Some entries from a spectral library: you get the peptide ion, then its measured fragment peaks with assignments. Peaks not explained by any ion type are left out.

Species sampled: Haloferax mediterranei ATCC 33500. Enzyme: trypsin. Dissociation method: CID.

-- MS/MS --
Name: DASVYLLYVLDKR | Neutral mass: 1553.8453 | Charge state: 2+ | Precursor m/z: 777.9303
m/z Relative Annotation
72.08 832 imm. V
86.10 999 imm. L/I
136.07 271 imm. Y
175.12 566 y1
256.09 368 b3-H2O
303.21 870 y2
355.16 448 b4-H2O
531.32 266 y4
536.22 281 b5
641.39 236 y10++
793.47 352 y6
906.54 174 y7
1182.68 171 y9
1183.67 181 y9 isotope
Confidence: 99%